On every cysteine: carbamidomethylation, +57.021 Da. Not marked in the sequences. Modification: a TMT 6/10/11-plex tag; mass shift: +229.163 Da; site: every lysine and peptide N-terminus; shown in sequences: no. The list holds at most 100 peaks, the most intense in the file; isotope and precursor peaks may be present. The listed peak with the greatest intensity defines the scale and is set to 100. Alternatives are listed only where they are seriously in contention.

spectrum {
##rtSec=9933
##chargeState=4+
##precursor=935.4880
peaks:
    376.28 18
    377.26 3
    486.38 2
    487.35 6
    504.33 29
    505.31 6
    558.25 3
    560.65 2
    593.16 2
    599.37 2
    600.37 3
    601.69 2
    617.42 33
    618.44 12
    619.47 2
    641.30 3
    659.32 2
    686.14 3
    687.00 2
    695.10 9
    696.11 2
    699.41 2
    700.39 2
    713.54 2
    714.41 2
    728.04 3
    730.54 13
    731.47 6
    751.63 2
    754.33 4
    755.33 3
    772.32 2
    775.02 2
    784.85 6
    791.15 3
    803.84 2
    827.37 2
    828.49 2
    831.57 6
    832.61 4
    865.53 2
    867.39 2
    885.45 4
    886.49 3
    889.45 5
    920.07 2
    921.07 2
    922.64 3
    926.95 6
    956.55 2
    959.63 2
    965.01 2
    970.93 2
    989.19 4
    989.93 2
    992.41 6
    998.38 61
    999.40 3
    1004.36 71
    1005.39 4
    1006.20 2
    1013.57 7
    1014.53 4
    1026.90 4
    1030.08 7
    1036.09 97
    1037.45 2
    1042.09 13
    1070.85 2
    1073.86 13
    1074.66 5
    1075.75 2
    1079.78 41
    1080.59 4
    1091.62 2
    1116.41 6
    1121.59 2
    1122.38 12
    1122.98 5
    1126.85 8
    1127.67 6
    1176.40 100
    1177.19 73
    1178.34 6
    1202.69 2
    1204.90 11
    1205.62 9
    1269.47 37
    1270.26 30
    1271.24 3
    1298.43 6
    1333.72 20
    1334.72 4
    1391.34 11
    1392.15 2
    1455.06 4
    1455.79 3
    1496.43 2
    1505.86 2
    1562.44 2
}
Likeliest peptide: VNPPGIMSILDDVCATMHAVGEGADQTLLQK
ID confidence: good, 90%
Precursor error: +0.9 ppm; Cleavages seen: 9 of 30; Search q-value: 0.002; From protein: Unconventional myosin-Ie (MYO1E, Q12965); Residues: 454-484; Protein's organism: Homo sapiens; Order not shown by the fragments: V1-V13, C14-V20, G23-Q26
Assignments: 376.28 y1, 377.26 y1 isotope, 486.38 y2-H2O, 487.35 y2-NH3, 504.33 y2, 505.31 y2 isotope, 599.37 y3-H2O, 600.37 y3-NH3, 617.42 y3, 618.44 y3 isotope, 695.10 y11 2+, 730.54 y4, 731.47 y4 isotope, 831.57 y5, 832.61 y5 isotope, 1079.78 y18 2+, 1176.40 b20 2+, 1204.90 b21 2+, 1269.47 b22 2+

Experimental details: The sample was taken from Homo sapiens. Recorded for this sample: fraction: 2. Digestion: trypsin. Data were collected with CID fragmentation on Orbitrap Fusion Lumos. Expect fragment mass errors of up to 0.5 m/z.